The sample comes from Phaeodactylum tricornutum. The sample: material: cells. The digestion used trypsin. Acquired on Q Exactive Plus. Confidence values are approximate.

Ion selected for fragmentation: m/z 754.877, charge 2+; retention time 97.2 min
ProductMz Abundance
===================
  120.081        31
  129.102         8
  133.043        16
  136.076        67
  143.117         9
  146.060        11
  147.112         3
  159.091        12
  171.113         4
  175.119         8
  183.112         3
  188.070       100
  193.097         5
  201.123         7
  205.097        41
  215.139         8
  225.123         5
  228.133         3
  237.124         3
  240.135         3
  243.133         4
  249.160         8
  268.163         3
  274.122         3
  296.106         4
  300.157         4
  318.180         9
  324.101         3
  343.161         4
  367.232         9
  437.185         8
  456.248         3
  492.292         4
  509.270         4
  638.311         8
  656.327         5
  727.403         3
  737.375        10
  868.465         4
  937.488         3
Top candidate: ELGIGGEVLC(+57.02)YIW - almost certain
Modified residues: carbamidomethylation on C10 | Elemental formula: C70H105N15O20S | Share of listed intensity explained: 47% | Protein: Small ribosomal subunit protein uS8c (rps8, A0T0J2) | Position in protein: 120-132 | Observed mass: 1507.739 Da
Fragment assignments: 133.04 (imm C(cam)), 136.08 (imm Y), 159.09 (imm W), 205.10 (y1), 215.14 (a2), 225.12 (b2-H2O), 228.13 (int. GIG), 243.13 (b2), 300.16 (b3), 318.18 (y2), 343.16 (int. GGEV), 437.19 (int. LC(+57.02)Y), 509.27 (b6-H2O), 638.31 (b7-H2O), 656.33 (b7), 737.38 (b8-H2O), 868.47 (b9)